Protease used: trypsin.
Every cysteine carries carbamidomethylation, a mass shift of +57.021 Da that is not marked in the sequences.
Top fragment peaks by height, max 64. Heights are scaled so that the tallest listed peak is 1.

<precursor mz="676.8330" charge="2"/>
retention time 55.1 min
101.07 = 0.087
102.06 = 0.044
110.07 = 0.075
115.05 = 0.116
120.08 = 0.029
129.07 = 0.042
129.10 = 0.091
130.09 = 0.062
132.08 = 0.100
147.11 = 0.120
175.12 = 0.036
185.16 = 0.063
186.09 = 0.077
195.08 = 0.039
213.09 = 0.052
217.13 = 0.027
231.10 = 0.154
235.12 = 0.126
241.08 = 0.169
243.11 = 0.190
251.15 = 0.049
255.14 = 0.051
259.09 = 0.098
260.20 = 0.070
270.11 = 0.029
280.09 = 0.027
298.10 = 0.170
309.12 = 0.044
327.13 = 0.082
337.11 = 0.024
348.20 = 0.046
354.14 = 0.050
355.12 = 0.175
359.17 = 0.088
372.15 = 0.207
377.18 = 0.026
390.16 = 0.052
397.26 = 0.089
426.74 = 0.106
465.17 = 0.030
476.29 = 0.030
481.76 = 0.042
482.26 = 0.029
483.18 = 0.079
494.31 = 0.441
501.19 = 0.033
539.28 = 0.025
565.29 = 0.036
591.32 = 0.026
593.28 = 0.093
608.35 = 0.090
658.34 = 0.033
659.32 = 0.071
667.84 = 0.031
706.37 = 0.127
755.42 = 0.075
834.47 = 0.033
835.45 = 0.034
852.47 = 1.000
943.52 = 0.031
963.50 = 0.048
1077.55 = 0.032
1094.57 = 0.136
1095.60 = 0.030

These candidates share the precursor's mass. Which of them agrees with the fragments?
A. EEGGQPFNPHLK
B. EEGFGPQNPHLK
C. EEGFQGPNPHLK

Choice A, EEGGQPFNPHLK.

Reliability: near certain
Explained peaks: 101.07: imm(Q), 102.06: a1, 110.07: imm(H), 115.05: GG internal, 120.08: imm(F), 129.10: y1-H2O, 130.09: y1-NH3, 147.11: y1, 186.09: GQ internal, 231.10: a2, 235.12: PH internal, 241.08: b2-H2O, 243.11: GGQ internal, 251.15: HL internal, 259.09: b2, 260.20: y2, 298.10: b3-H2O, 348.20: PHL internal, 355.12: b4-H2O, 359.17: PFN internal, 372.15: EGGQ internal, 397.26: y3, 426.74: y7^2, 482.26: y8-NH3^2, 483.18: b5-H2O, 494.31: y4, 501.19: b5, 539.28: y10-NH3^2, 591.32: y5-NH3, 593.28: PFNPH internal, 608.35: y5, 706.37: PFNPHL internal, 755.42: y6, 835.45: y7-NH3, 852.47: y7, 963.50: y8-NH3, 1077.55: y10-NH3, 1094.57: y10